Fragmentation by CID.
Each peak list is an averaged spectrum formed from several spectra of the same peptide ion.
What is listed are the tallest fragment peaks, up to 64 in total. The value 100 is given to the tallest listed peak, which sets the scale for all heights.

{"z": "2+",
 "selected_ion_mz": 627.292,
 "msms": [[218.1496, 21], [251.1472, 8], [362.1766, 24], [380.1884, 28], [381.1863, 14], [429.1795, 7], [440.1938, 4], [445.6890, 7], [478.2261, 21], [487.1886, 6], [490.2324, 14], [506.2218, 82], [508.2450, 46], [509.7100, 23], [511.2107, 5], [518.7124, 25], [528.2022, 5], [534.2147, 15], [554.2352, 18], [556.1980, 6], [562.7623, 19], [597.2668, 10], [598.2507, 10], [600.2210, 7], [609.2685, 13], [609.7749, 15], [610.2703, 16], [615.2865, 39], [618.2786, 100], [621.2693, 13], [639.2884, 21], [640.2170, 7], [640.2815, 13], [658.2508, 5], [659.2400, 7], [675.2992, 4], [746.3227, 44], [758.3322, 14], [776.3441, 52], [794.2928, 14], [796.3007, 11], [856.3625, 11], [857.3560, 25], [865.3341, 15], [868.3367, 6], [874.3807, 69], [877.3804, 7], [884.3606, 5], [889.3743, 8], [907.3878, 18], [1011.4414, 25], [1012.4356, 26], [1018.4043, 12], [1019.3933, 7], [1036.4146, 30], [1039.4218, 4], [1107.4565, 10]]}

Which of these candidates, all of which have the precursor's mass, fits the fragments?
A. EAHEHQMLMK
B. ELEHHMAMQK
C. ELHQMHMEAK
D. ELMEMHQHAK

Which one? C, ELHQMHMEAK. Matching b and y ions: 3 for A, 5 for B, 17 for C and 8 for D.

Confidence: 0.99
Peak identities:
218.1496  y2
478.2261  y4
615.2865  y5
746.3227  y6
874.3807  y7
1011.4414  y8
506.2218  y8^2
562.7623  y9^2
380.1884  b3
508.2450  b4
639.2884  b5
776.3441  b6
907.3878  b7
1036.4146  b8
518.7124  b8^2
1107.4565  b9
554.2352  b9^2
597.2668  y5-H2O
598.2507  y5-NH3
856.3625  y7-H2O
857.3560  y7-NH3
429.1795  y7-NH3^2
362.1766  b3-H2O
490.2324  b4-H2O
621.2693  b5-H2O
758.3322  b6-H2O
889.3743  b7-H2O
445.6890  b7-NH3^2
1018.4043  b8-H2O
1019.3933  b8-NH3
509.7100  b8-H2O^2
618.2786  prec-H2O^2
251.1472  LH internal
528.2022  QMHM internal
534.2147  HQMH internal
381.1863  b3 iso1
640.2815  b5 iso1
1012.4356  y8 iso1